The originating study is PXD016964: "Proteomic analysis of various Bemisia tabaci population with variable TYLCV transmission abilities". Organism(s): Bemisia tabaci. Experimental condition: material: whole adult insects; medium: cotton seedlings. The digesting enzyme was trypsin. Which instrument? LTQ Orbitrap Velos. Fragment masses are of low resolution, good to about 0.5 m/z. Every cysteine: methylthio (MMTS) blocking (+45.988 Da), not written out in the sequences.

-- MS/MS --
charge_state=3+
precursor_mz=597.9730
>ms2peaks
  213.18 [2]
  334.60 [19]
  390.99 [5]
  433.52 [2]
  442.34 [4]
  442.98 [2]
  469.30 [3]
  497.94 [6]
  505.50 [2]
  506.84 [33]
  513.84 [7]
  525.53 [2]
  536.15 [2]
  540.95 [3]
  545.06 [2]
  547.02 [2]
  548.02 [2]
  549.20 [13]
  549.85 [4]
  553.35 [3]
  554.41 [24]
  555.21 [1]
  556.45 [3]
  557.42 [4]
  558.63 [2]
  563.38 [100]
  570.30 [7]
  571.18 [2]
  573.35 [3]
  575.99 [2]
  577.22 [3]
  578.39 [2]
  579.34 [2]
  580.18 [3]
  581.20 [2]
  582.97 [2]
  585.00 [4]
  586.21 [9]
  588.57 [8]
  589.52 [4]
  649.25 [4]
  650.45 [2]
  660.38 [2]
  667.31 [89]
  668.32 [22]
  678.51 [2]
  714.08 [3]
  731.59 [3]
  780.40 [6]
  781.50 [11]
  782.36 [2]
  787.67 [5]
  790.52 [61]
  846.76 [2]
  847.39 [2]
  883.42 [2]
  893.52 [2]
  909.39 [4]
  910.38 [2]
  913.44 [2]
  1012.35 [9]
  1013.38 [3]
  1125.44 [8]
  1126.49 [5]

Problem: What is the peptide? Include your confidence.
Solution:
1) VLSRPDSQELPTMYR: 0.99

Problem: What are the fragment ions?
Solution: 469.30 is y3; 570.30 is y4; 667.31 is y5; 780.40 is y6; 909.39 is y7; 790.52 is y13^2; 213.18 is b2; 553.35 is b5; 883.42 is b8; 442.34 is b8^2; 1012.35 is b9; 506.84 is b9^2; 1125.44 is b10; 563.38 is b10^2; 649.25 is y5-H2O; 781.50 is y13-H2O^2; 334.60 is b6^2 or y5^2; 554.41 is b10-H2O^2 or y9-NH3^2; 571.18 is y4 13C; 910.38 is y7 13C; 1013.38 is b9 13C; 1126.49 is b10 13C